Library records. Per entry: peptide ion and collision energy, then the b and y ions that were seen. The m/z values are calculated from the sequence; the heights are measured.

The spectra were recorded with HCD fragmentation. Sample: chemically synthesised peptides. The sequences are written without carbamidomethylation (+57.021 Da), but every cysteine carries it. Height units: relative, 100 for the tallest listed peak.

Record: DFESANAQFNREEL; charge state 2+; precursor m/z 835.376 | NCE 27
-----
(132.102,11) y(1)
(261.145,5) y(2)
(263.103,100) b(2)
(390.187,4) y(3)
(392.145,64) b(3)
(479.177,25) b(4)
(546.288,35) y(4)
(550.214,20) b(5)
(560.773,2) y(9) 2+
(596.291,2) y(10) 2+
(639.807,4) y(11) 2+
(640.786,3) b(11) 2+
(660.331,60) y(5)
(664.257,13) b(6)
(704.329,12) y(12) 2+
(705.308,5) b(12) 2+
(735.294,47) b(7)
(769.829,8) b(13) 2+
(807.400,95) y(6)
(863.353,8) b(8)
(935.458,90) y(7)
(1006.495,72) y(8)
(1010.421,5) b(9)
(1120.538,98) y(9)
(1191.575,40) y(10)
(1278.607,56) y(11)
(1280.565,10) b(11)
(1407.650,10) y(12)
(1409.608,8) b(12)
-----

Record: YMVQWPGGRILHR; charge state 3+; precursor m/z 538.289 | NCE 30
-----
(175.119,12) y(1)
(295.111,23) b(2)
(394.180,3) b(3)
(404.749,2) y(7) 2+
(453.275,28) y(8) 2+
(538.261,5) b(9) 2+
(546.315,37) y(9) 2+
(610.344,51) y(10) 2+
(659.878,100) y(11) 2+
(725.398,27) y(12) 2+
-----

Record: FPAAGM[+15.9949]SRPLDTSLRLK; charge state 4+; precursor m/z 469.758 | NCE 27
-----
(147.113,4) y(1)
(245.128,15) b(2)
(308.711,4) y(5) 2+
(316.166,2) b(3)
(359.235,38) y(6) 2+
(416.298,4) y(3)
(497.277,21) y(13) 3+
(520.956,36) y(14) 3+
(521.816,2) y(9) 2+
(529.382,11) y(4)
(544.635,72) y(15) 3+
(576.986,100) y(16) 3+
(580.282,15) b(11) 2+
(616.414,11) y(5)
(643.383,11) y(11) 2+
(716.901,6) y(12) 2+
(717.462,4) y(6)
(745.411,34) y(13) 2+
(780.930,19) y(14) 2+
(816.448,9) y(15) 2+
-----

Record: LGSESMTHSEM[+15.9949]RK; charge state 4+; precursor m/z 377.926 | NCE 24
-----
(171.113,8) b(2)
(225.628,1) y(3) 2+
(268.466,1) y(6) 3+
(333.666,3) y(5) 2+
(374.839,2) y(9) 3+
(402.195,12) y(6) 2+
(417.853,2) y(10) 3+
(446.864,9) y(11) 3+
(450.249,2) y(3)
(452.719,21) y(7) 2+
(454.864,2) b(12) 3+
(465.703,1) b(9) 2+
(465.871,8) y(12) 3+
(474.219,1) b(5)
(518.239,18) y(8) 2+
(561.755,100) y(9) 2+
(579.292,2) y(4)
(626.276,54) y(10) 2+
(666.324,9) y(5)
(669.792,2) y(11) 2+
(803.383,3) y(6)
(904.431,2) y(7)
-----

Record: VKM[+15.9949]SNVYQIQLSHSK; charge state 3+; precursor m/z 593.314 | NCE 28
-----
(147.113,10) y(1)
(228.171,28) b(2)
(234.145,14) y(2)
(338.178,14) b(6) 2+
(350.193,3) y(6) 2+
(371.204,14) y(3)
(406.735,21) y(7) 2+
(419.710,14) b(7) 2+
(458.236,45) y(4)
(470.764,7) y(8) 2+
(483.739,34) b(8) 2+
(540.281,7) b(9) 2+
(552.296,21) y(9) 2+
(571.320,62) y(5)
(576.281,28) b(5)
(604.311,7) b(10) 2+
(675.349,83) b(6)
(699.378,100) y(6)
(702.367,14) y(12) 2+
(775.885,38) y(13) 2+
(812.462,93) y(7)
(838.413,34) b(7)
(940.521,55) y(8)
(966.471,45) b(8)
(1079.555,7) b(9)
(1103.584,17) y(9)
-----

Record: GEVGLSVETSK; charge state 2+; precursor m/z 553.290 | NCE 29
-----
(147.113,3) y(1)
(187.071,55) b(2)
(234.145,5) y(2)
(286.140,10) b(3)
(335.193,13) y(3)
(343.161,8) b(4)
(382.213,4) y(7) 2+
(456.245,2) b(5)
(460.258,7) y(9) 2+
(464.235,12) y(4)
(563.304,13) y(5)
(650.336,62) y(6)
(763.420,22) y(7)
(820.441,100) y(8)
(919.509,28) y(9)
-----

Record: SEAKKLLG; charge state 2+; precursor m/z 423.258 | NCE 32
-----
(189.123,42) y(2)
(217.082,100) b(2)
(279.702,2) y(5) 2+
(288.119,7) b(3)
(315.221,32) y(6) 2+
(329.200,6) b(6) 2+
(379.742,6) y(7) 2+
(385.742,14) b(7) 2+
(416.214,3) b(4)
(430.302,37) y(4)
(544.309,19) b(5)
(558.397,29) y(5)
(629.434,67) y(6)
(657.393,40) b(6)
(758.477,3) y(7)
-----

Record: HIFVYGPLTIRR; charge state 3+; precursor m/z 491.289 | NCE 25
-----
(175.119,2) y(1)
(251.150,20) b(2)
(398.219,1) b(3)
(406.759,2) y(7) 2+
(488.290,5) y(8) 2+
(497.287,1) b(4)
(537.825,7) y(9) 2+
(611.359,100) y(10) 2+
(649.374,1) b(11) 2+
(667.901,29) y(11) 2+
(717.372,2) b(6)
-----

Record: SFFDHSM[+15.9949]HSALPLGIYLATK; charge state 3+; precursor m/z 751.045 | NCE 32
-----
(147.113,9) y(1)
(235.108,20) b(2)
(248.160,10) y(2)
(319.198,12) y(3)
(432.282,11) y(4)
(488.297,40) y(9) 2+
(503.198,27) b(8) 2+
(546.714,40) b(9) 2+
(582.232,54) b(10) 2+
(595.345,19) y(5)
(634.262,5) b(5)
(638.774,32) b(11) 2+
(687.301,3) b(12) 2+
(708.429,5) y(6)
(765.451,42) y(7)
(772.354,14) b(14) 2+
(809.437,2) y(15) 2+
(828.896,3) b(15) 2+
(868.329,7) b(7)
(877.967,2) y(16) 2+
(878.535,20) y(8)
(910.427,3) b(16) 2+
(975.587,100) y(9)
(1005.388,2) b(8)
(1009.014,6) y(18) 2+
(1088.671,8) y(10)
(1159.708,7) y(11)
(1163.458,9) b(10)
(1246.741,2) y(12)
(1276.542,13) b(11)
-----

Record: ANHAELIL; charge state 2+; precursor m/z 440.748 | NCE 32
-----
(132.102,62) y(1)
(245.186,8) y(2)
(262.117,2) b(5) 2+
(318.659,2) b(6) 2+
(323.146,30) b(3)
(394.183,25) b(4)
(523.226,100) b(5)
(636.310,91) b(6)
(749.394,8) b(7)
-----